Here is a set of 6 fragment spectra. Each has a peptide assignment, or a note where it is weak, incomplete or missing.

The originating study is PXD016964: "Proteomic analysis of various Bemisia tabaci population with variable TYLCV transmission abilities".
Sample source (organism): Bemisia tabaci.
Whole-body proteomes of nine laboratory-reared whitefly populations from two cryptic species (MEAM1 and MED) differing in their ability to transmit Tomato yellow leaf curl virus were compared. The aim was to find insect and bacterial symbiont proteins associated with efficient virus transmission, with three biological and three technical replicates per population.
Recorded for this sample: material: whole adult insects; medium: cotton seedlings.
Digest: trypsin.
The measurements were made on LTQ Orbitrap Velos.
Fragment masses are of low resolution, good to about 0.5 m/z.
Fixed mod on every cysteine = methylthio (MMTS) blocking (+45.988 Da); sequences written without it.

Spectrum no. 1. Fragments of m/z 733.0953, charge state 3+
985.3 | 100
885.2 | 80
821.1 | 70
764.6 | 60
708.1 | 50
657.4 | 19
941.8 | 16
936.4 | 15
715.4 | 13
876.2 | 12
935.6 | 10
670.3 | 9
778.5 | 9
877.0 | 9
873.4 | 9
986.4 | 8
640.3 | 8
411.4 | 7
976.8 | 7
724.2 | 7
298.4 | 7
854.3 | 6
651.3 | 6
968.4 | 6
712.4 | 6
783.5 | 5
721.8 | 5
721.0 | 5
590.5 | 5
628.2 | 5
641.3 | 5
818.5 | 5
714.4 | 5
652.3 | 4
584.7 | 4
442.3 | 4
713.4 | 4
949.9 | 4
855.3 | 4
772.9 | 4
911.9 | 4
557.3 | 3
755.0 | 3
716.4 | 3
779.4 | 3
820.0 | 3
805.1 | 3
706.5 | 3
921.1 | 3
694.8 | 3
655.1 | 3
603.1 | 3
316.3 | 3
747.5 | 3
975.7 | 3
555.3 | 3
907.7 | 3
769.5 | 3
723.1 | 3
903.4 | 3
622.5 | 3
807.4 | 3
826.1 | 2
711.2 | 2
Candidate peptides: unassigned

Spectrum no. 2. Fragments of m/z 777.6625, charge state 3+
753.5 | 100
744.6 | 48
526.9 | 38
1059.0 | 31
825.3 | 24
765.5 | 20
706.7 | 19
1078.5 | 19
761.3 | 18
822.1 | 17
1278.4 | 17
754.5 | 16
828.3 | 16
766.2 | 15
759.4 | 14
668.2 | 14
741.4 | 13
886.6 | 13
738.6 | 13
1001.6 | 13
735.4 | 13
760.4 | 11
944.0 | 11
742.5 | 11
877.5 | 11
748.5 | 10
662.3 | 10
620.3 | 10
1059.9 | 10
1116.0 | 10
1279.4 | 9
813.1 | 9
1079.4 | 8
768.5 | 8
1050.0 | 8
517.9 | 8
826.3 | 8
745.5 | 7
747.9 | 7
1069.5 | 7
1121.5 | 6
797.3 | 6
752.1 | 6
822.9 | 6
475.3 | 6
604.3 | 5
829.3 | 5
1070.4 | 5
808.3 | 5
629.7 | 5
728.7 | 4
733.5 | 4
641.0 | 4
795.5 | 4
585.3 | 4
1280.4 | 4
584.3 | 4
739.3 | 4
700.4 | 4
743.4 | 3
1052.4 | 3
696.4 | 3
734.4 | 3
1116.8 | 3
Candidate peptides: no reliable match

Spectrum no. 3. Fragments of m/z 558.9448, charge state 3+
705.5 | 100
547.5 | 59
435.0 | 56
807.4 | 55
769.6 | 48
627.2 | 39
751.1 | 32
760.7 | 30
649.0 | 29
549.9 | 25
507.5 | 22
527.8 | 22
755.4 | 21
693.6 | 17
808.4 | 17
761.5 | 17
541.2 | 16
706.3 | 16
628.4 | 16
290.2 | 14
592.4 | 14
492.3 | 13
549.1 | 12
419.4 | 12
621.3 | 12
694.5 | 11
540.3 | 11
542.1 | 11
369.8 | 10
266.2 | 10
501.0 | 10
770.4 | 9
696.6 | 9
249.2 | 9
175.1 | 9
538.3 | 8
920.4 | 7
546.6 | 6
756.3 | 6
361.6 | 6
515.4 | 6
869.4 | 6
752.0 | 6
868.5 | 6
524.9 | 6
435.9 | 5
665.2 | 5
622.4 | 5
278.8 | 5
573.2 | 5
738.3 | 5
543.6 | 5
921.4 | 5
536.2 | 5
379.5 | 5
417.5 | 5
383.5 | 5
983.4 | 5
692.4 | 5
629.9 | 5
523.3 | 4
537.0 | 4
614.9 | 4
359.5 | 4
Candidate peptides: unknown

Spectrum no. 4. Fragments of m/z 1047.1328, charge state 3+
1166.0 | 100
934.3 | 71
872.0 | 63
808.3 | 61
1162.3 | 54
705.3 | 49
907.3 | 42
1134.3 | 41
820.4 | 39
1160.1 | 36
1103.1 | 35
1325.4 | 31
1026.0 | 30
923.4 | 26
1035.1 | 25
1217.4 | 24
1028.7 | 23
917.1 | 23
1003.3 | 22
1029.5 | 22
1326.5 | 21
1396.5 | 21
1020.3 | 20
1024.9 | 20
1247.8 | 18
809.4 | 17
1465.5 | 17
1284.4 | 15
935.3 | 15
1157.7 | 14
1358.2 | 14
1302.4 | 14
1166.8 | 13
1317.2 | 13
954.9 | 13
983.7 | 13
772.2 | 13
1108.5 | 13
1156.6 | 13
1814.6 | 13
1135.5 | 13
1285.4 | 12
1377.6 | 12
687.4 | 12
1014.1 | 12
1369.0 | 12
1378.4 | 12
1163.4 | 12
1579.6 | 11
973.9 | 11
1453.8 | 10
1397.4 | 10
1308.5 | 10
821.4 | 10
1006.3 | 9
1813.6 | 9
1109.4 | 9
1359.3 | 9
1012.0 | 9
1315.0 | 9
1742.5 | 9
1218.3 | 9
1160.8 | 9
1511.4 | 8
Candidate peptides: not identified

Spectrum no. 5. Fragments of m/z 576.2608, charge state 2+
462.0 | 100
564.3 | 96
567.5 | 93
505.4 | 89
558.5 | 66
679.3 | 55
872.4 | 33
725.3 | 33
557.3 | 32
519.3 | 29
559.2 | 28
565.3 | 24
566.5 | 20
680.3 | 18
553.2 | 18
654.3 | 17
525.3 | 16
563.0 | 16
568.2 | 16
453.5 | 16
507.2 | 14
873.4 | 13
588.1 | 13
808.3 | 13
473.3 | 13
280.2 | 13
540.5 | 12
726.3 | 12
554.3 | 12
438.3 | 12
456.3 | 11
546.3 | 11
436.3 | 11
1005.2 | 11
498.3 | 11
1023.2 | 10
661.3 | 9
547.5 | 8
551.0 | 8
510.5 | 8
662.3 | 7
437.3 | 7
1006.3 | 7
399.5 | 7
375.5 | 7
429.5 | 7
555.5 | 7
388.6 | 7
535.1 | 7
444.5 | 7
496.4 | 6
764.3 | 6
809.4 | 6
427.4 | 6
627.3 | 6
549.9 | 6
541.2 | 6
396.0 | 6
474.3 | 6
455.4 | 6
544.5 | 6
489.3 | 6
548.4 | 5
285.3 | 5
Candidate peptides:
1) GGDNEDGGFRK (prob. 90%)
Precursor error: +5.8 ppm
Bond coverage: 7 of 10
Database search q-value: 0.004
Protein: LisH domain-containing protein (BEMITA_LOCUS6322, A0A9P0G3R0)
Residues whose order the peaks leave open: G8-R10
Fragment matches: 462.0 [y8++] | 489.3 [y4-H2O] | 507.2 [y4] | 519.3 [y9++] | 564.3 [y5] | 565.3 [y5 M+1] | 567.5 [precursor-H2O++] | 588.1 [b6] | 627.3 [b7-H2O] | 661.3 [y6-H2O] | 679.3 [y6] | 680.3 [y6 M+1] | 808.3 [y7] | 809.4 [y7 M+1] | 1005.2 [b10] | 1006.3 [b10 M+1]

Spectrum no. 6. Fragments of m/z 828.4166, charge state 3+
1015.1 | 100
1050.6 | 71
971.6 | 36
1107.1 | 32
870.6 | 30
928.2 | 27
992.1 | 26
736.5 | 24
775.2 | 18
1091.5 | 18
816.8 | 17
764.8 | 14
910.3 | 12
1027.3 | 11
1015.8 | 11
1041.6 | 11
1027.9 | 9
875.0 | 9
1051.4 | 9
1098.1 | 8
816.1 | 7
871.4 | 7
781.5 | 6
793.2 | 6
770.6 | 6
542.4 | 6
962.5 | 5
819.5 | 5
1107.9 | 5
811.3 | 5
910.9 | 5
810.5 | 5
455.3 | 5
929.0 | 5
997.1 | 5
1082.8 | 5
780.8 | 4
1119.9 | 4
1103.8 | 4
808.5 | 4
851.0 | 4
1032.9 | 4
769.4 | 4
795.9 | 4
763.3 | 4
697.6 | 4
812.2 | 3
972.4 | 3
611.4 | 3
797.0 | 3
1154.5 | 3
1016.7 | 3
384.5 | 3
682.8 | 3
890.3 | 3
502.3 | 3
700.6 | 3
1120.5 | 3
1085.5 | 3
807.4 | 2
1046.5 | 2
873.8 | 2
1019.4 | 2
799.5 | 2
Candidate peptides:
1) AAQLASSDPDYSIRDLYNAIATK (prob. 99%)
Precursor error: -2.4 ppm
Bond coverage: 8 of 22
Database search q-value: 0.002
Protein: Catalase (BEMITA_LOCUS2859, A0A9P0F0B0)
Residues whose order the peaks leave open: A1-Q3, P9-D10, Y11-D15, L16-K23
Fragment matches: 455.3 [b5] | 542.4 [b6] | 611.4 [b7-H2O] | 764.8 [y13++] | 795.9 [b15++] | 870.6 [y15++] | 928.2 [y16++] | 971.6 [y17++] | 1015.1 [y18++] | 1041.6 [y19-H2O++] | 1050.6 [y19++] | 1098.1 [y20-H2O++] | 1107.1 [y20++]